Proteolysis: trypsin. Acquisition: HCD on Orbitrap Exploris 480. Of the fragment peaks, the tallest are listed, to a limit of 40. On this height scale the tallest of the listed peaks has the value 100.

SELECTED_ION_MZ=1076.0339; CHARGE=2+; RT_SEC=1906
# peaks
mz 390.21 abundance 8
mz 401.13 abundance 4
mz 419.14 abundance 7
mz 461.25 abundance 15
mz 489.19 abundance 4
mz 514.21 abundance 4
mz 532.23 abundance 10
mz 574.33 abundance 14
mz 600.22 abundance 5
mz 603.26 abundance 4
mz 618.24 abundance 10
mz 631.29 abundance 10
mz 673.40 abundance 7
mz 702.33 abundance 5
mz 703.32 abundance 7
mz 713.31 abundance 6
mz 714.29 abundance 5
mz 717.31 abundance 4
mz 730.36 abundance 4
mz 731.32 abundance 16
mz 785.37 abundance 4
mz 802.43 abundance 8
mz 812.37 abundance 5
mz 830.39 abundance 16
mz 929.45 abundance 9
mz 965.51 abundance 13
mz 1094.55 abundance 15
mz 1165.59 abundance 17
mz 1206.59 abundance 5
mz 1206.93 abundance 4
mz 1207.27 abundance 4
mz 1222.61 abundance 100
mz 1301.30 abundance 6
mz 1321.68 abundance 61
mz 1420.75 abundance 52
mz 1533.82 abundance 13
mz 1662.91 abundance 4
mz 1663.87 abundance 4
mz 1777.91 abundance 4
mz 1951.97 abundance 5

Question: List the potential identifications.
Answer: AQSSDEIVVGAEYEVLANTR
How sure: 0.99

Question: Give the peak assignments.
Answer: 390.21 y3; 461.25 y4; 574.33 y5; 673.40 y6; 965.51 y8; 1094.55 y9; 1165.59 y10; 1222.61 y11; 1321.68 y12; 1420.75 y13; 1533.82 y14; 1777.91 y16; 1951.97 y18; 489.19 b5; 618.24 b6; 731.32 b7; 830.39 b8; 929.45 b9; 600.22 b6-H2O; 713.31 b7-H2O; 714.29 b7-NH3; 812.37 b8-H2O; 703.32 a7; 419.14 internal-SSDE

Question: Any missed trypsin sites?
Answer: Zero missed sites.